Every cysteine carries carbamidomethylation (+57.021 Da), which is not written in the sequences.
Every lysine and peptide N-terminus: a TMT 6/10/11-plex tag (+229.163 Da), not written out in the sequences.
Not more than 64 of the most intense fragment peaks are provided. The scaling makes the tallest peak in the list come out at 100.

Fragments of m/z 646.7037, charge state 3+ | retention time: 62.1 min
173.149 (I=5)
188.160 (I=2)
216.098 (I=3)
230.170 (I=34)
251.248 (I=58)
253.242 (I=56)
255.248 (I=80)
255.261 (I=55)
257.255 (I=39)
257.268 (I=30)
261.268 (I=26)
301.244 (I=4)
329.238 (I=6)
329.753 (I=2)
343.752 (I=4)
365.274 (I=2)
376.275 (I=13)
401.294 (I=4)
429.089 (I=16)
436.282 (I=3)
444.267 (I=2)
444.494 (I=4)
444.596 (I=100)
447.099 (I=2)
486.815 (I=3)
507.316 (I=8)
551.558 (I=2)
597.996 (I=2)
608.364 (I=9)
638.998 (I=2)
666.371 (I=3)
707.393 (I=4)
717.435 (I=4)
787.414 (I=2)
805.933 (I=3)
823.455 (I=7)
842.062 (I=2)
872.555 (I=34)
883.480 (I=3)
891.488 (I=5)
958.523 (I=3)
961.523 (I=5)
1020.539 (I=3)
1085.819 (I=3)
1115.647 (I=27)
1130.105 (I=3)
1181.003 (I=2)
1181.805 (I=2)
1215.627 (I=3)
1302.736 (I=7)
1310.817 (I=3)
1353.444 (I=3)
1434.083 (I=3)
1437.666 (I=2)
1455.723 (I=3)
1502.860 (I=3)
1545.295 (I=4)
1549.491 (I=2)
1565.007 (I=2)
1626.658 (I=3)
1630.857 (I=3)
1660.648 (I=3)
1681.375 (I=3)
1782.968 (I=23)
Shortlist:
1) VKADQDSQTMK [99%]
Mass error: +1.7 ppm | Share of listed intensity explained: 20% | Bond coverage: 7 of 10 | Protein: I/LWEQ domain-containing protein (A0A3Q2DF92) | Observed mass: 1937.089 Da
Peak identities: 376.275 = y1+ +K, 507.316 = y2+ +M, 608.364 = y3+ +T, 823.455 = y5+ +SQ, 329.238 = b1+ +V, 343.752 = b2++ +K, 872.555 = b4+ +AD, 1115.647 = b6+ +QD, 707.393 = b9-H2O++, 301.244 = a1+, 230.170 = tag ion

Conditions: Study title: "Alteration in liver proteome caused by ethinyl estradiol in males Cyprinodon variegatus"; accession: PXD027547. The sample derives from Cyprinodon variegatus. Sample conditions: run type: fraction series; material: liver; sex: male; TMT mix: 5 ethinyl estradiol 100 ng/L pools and 5 solvent control (DMSO) pools; time: 7 days exposure. The peptides come from proteins digested with trypsin. The measurements were made on LTQ Orbitrap Elite.